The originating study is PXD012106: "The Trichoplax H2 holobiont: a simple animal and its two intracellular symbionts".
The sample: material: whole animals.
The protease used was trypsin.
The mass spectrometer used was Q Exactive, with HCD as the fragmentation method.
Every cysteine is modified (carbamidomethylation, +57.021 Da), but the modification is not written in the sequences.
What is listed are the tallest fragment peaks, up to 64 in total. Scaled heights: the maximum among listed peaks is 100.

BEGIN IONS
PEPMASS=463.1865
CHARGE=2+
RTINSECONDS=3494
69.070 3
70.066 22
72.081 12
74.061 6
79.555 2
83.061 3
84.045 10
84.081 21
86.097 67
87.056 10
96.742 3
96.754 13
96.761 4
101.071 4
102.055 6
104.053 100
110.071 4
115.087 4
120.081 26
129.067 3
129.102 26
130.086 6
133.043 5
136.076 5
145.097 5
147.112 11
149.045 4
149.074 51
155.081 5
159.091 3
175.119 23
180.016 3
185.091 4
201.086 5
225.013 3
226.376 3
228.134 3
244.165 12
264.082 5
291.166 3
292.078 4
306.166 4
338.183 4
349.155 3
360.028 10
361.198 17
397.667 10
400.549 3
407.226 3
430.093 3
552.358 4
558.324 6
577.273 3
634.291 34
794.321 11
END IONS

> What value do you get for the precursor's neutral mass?
Applying (m/z − 1.00728) × 2 yields 924.358 Da.

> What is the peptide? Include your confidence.
MCGSEWR
ID confidence: fairly confident
Not ruled out: n/a

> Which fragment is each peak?
84.045: immonium E-H2O
102.055: immonium E
104.053: immonium M
133.043: immonium C(cam)
159.091: immonium W
175.119: y1
264.082: a2
292.078: b2
361.198: y2
397.667: y6²⁺
577.273: y4
634.291: y5
794.321: y6